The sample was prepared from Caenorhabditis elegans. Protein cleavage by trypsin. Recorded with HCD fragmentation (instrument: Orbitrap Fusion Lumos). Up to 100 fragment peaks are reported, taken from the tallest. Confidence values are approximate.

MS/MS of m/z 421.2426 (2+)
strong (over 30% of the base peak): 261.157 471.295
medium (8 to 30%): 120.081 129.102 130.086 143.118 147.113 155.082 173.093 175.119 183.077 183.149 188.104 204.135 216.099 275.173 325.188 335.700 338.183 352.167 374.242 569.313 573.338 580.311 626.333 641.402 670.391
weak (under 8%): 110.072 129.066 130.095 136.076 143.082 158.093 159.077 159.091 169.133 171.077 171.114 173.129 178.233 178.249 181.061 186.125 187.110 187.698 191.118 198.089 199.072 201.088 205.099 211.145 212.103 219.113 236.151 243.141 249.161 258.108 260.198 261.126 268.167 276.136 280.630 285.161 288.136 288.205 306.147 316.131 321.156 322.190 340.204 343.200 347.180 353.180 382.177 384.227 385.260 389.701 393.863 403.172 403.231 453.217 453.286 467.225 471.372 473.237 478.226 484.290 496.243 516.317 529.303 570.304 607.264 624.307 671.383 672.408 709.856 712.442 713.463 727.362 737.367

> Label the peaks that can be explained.
147.113 is y1, 204.135 is y2, 261.157 is y3, 374.242 is y4, 471.295 is y5, 236.151 is y5++, 641.402 is y7, 712.442 is y8, 201.088 is b2, 258.108 is b3, 129.102 is y1-H2O, 130.086 is y1-NH3, 186.125 is y2-H2O, 187.110 is y2-NH3, 183.077 is b2-H2O, 353.180 is b4-H2O, 173.093 is a2, 268.167 is internal GLP, 325.188 is internal PIGG

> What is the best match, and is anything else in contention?
EAGLPIGGK, near certain, 99%